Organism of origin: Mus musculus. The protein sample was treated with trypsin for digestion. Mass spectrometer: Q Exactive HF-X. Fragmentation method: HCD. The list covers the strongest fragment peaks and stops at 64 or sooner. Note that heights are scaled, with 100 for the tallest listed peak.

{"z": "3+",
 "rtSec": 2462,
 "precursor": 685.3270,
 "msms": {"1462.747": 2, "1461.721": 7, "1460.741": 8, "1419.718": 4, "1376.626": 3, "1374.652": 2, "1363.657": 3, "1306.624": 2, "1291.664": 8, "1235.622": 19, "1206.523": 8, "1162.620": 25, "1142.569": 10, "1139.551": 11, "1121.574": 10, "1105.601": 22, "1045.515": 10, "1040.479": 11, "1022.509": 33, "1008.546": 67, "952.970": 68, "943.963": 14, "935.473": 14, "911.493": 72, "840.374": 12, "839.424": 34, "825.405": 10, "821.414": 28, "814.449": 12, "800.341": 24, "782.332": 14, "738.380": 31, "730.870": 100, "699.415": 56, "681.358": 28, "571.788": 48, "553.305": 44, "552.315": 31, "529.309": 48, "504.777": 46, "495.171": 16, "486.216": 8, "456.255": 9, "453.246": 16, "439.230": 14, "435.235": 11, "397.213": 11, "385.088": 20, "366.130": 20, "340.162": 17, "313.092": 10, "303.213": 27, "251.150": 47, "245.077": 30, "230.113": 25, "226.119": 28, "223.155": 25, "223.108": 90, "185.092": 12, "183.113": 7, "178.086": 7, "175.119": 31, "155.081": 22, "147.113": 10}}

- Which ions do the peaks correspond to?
  m/z 147.11: y1
m/z 223.11: a2
m/z 303.21: y2
m/z 340.16: internal PQN
m/z 366.13: b3
m/z 439.23: internal VPQN
m/z 495.17: b4
m/z 730.87: y13++
m/z 935.47: y8
m/z 1022.51: y9
m/z 1121.57: y10
m/z 1206.52: b11
m/z 1235.62: y11
m/z 1460.74: y13

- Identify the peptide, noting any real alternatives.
  1. SYDEVPQNVSSDESTLRK (0.99)